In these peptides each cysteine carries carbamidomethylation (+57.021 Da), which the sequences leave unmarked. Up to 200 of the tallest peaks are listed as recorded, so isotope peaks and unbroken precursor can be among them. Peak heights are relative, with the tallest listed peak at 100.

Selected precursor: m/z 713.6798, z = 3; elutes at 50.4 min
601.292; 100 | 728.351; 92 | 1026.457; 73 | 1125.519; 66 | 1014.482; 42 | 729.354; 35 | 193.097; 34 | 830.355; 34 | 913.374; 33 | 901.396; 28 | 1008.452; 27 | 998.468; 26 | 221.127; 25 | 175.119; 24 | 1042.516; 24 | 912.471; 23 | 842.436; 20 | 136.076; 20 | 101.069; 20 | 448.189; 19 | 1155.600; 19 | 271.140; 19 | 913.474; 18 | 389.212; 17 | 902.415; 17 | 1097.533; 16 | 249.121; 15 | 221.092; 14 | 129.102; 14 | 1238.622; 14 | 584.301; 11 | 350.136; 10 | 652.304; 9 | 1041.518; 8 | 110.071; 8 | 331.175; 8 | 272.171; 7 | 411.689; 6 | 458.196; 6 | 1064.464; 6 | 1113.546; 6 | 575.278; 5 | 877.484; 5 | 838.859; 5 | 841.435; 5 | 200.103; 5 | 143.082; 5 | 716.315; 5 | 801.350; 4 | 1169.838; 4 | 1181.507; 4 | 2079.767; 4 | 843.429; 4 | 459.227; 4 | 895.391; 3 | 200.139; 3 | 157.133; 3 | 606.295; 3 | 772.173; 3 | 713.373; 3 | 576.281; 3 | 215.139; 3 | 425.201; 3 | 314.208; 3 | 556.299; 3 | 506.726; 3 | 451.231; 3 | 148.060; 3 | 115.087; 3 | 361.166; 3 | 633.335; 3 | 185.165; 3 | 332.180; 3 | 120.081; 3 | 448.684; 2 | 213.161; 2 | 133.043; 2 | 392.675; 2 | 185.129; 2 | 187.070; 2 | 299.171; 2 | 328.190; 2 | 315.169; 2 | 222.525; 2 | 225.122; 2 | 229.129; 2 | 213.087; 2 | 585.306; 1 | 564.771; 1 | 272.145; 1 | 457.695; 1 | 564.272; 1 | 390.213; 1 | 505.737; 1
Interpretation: KADAEHCTLVLANDPDVDR
How sure: 90%
Modified residues: only the fixed ones
Molecular formula: C88H143N27O33S
Error: +5.3 ppm
Share of listed intensity explained: 51%
Backbone bonds with an ion: 12 of 18
Observed mass: 2138.018 Da
Order not fixed by the main ion series: K1-A2, A4-H6, C7-T8, P15-D16, V17-D18
Peak labels:
110.071: Imm-H
133.043: Imm-C(cam)
157.133: internal LA-CO
175.119: y1
185.129: internal LA
185.165: internal LV-CO
187.070: internal AD
200.139: b2
213.087: internal DP
213.161: internal LV
215.139: internal TL
249.121: b5-H2O++
299.171: internal LAN
314.208: internal TLV
315.169: b3
389.212: y3
390.213: y3 isotope
448.189: b8-H2O++
448.684: b8-NH3++
601.292: y5
652.304: b6
716.315: y6
830.355: y7
901.396: y8
913.374: b8
998.468: a9
1008.452: b9-H2O
1014.482: y9
1026.457: b9
1097.533: a10
1113.546: y10
1125.519: b10
1238.622: b11

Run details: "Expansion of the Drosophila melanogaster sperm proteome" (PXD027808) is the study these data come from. The biological source of the sample is Drosophila melanogaster. The sample: strain: w1118; material: sperm from seminal vesicles; time: 7 days old; medium: cornmeal medium. Proteolytic enzyme: trypsin. The mass spectrometer used for acquisition was Q Exactive.